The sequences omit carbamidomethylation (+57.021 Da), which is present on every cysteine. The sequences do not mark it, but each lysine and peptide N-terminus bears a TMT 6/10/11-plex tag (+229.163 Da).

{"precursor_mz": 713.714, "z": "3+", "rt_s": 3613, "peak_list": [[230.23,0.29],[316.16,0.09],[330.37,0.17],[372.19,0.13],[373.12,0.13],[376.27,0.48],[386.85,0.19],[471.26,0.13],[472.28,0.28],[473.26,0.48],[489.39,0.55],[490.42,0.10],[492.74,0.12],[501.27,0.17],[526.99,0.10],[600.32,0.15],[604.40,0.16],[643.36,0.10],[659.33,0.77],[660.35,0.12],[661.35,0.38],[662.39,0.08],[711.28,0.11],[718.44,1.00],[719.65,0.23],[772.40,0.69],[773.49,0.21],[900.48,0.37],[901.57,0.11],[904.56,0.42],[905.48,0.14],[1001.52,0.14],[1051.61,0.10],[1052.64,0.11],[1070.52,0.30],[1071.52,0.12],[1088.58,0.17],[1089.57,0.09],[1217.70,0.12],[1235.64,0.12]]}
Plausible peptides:
1. QDWLQTSFWGGDLK: near certain, 99%
PTMs: only the fixed ones
Calculated monoisotopic mass: 2138.1202 Da
Bond coverage: 12 of 13
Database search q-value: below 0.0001
Measured neutral mass: 2138.120 Da
Assignments: 376.27 y(1)+, 489.39 y(2)+, 604.40 y(3)+, 661.35 y(4)+, 718.44 y(5)+, 904.56 y(6)+, 1051.61 y(7)+, 473.26 b(2)+, 659.33 b(3)+, 772.40 b(4)+, 386.85 b(4)++, 900.48 b(5)+, 1001.52 b(6)+, 501.27 b(6)++, 1088.58 b(7)+, 1235.64 b(8)+, 711.28 b(9)++, 471.26 y(2)-H2O+, 472.28 y(2)-NH3+, 643.36 y(4)-H2O+, 1070.52 b(7)-H2O+, 330.37 b(3)++ or a(1)+, 490.42 y(2)+ M+1, 660.35 b(3)+ M+1, 662.39 y(4)+ M+1, 773.49 b(4)+ M+1, 901.57 b(5)+ M+1, 905.48 y(6)+ M+1, 1071.52 b(7)-H2O+ M+1, 1089.57 b(7)+ M+1

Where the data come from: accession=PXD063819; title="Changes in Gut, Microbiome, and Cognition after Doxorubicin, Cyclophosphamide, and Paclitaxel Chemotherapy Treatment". This sample is of Mus musculus origin. Mice were treated with chemotherapy (doxorubicin, cyclophosphamide and paclitaxel) to relate intestinal inflammation, gut microbiome changes and cognitive changes. Proteins were quantified in one TMT multiplex combining treated and control samples, split into basic-pH super-fractions. Enzymatic digestion was performed using trypsin. The spectra were recorded on Orbitrap Eclipse. Fragment m/z values are accurate only to about 0.5.